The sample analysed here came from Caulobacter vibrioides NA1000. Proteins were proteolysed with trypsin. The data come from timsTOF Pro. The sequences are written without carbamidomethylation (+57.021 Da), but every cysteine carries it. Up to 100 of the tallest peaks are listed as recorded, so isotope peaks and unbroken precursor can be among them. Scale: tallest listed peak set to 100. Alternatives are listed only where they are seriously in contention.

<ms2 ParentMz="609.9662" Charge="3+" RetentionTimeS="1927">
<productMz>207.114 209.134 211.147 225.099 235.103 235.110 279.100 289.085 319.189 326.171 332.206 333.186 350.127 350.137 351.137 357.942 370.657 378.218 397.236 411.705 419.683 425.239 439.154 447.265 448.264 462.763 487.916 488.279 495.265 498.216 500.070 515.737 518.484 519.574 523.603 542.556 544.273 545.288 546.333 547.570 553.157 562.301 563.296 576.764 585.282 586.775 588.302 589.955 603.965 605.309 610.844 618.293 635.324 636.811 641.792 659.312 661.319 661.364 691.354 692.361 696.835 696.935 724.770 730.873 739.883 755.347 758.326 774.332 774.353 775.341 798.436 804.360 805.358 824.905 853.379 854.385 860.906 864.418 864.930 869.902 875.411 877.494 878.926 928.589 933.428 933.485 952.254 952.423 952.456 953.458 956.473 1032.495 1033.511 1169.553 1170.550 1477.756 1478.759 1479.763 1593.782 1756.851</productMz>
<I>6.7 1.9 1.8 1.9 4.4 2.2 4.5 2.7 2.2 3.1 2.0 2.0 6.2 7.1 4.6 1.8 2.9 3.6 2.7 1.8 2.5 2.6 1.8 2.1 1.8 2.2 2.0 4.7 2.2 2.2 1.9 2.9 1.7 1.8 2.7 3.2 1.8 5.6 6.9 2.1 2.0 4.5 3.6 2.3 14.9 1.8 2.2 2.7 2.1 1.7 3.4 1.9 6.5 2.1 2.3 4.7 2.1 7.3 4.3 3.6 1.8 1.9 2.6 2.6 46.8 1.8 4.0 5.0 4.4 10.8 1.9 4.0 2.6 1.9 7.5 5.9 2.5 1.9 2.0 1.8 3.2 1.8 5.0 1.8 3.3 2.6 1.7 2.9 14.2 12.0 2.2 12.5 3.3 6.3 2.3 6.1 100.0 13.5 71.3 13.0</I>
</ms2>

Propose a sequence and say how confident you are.
AYDPLVHVQSDDEIAR - confident

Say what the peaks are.
a2 at 207.11; b2 at 235.11; internal-DPL at 326.17; b3 at 350.14; internal-DPLV at 425.24; y4 at 488.28; y10-NH3 2+ at 576.76; y10 2+ at 585.28; parent-H2O 3+ at 603.97; y12 2+ at 691.35; y13-H2O 2+ at 730.87; y13 2+ at 739.88; y15 2+ at 878.93; y8 at 933.43; y9 at 1032.50; y10 at 1169.55; y10 M+1 at 1170.55; y13 at 1478.76; y13 M+1 at 1479.76; y14 at 1593.78; y15 at 1756.85

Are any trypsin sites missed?
Zero missed sites.

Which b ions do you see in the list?
b2 and b3.

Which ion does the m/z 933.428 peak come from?
m/z 933.428 represents y8, namely the last 8 residues (QSDDEIAR), charge 1+.

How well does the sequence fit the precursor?
The m/z should be 609.9672 in theory, so the error is -1.7 ppm.